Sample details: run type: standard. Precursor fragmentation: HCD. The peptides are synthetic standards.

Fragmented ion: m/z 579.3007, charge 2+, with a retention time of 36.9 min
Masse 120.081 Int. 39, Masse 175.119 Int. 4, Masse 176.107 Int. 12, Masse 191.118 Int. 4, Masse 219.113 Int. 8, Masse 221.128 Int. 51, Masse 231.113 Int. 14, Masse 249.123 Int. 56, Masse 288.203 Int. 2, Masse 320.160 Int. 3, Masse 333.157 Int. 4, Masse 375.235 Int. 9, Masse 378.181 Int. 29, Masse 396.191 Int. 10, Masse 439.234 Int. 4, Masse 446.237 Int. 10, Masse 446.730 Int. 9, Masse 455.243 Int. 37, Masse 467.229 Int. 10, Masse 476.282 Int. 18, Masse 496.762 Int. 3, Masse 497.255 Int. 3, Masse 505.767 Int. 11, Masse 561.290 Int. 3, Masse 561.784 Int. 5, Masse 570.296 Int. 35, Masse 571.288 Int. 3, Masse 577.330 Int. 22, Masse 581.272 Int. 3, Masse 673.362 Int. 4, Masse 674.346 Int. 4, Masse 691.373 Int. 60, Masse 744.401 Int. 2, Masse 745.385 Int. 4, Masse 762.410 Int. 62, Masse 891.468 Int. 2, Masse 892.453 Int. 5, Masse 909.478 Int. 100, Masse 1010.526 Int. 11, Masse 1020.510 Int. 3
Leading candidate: FTFANTTSLR (very strong, 99%)
Elemental formula: C52H80N14O16 | Calculated mass: 1156.5877 Da | Mass error: -0.7 ppm
Ion assignments:
Masse 120.081 Int. 39 (imm. F), Masse 175.119 Int. 4 (y1), Masse 176.107 Int. 12 (none), Masse 191.118 Int. 4 (internal FA-CO), Masse 219.113 Int. 8 (internal FA), Masse 221.128 Int. 51 (a2), Masse 231.113 Int. 14 (b2-H2O), Masse 249.123 Int. 56 (b2), Masse 288.203 Int. 2 (y2), Masse 320.160 Int. 3 (internal TFA), Masse 333.157 Int. 4 (internal FAN), Masse 375.235 Int. 9 (y3), Masse 378.181 Int. 29 (b3-H2O), Masse 396.191 Int. 10 (b3), Masse 439.234 Int. 4 (a4), Masse 446.237 Int. 10 (y8-H2O++), Masse 446.730 Int. 9 (y8-NH3++), Masse 455.243 Int. 37 (y8++), Masse 467.229 Int. 10 (b4), Masse 476.282 Int. 18 (y4), Masse 496.762 Int. 3 (y9-H2O++), Masse 497.255 Int. 3 (y9-NH3++), Masse 505.767 Int. 11 (y9++), Masse 561.290 Int. 3 (none), Masse 561.784 Int. 5 (none), Masse 570.296 Int. 35 (prec-H2O++), Masse 571.288 Int. 3 (none), Masse 577.330 Int. 22 (y5), Masse 581.272 Int. 3 (b5), Masse 673.362 Int. 4 (y6-H2O), Masse 674.346 Int. 4 (y6-NH3), Masse 691.373 Int. 60 (y6), Masse 744.401 Int. 2 (y7-H2O), Masse 745.385 Int. 4 (y7-NH3), Masse 762.410 Int. 62 (y7), Masse 891.468 Int. 2 (y8-H2O), Masse 892.453 Int. 5 (y8-NH3), Masse 909.478 Int. 100 (y8), Masse 1010.526 Int. 11 (y9), Masse 1020.510 Int. 3 (none)